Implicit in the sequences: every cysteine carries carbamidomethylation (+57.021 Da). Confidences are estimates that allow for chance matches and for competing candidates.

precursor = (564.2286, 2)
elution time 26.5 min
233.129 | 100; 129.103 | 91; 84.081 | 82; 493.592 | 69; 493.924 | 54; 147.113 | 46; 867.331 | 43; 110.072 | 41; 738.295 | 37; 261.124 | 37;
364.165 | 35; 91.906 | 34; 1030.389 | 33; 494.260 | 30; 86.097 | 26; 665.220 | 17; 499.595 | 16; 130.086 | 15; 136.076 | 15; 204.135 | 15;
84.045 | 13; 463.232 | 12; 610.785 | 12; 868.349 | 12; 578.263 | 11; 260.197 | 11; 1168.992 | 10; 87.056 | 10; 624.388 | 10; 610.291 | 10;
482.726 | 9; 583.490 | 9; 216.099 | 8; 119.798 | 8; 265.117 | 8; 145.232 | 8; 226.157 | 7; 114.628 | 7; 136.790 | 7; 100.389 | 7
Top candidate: PYECDVCGK (confidence 0.70); else PYECN(deam)VCGK (confidence 0.20)
More than one sequence is compatible with the scan.
Observed mass: 1126.443 Da
Assignments for the first candidate: y1 (147.113); y2 (204.135); y3 (364.165); y4 (463.232); y5 (578.263); y6 (738.295); y7 (867.331); y8 (1030.389); b2 (261.124); b5 (665.220); y1-H2O (129.103); y1-NH3 (130.086); a2 (233.129); immonium E-H2O (84.045); immonium K-NH3 (84.081); immonium Y (136.076)

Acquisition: Taxonomy: Homo sapiens. Experimental condition: strain: U2OS; treatment: hydroxyurea; time: 2 h; extract: His10-SUMO-2 conjugate purification (denaturing). The enzyme used for digestion was trypsin. Ions fragmented via HCD.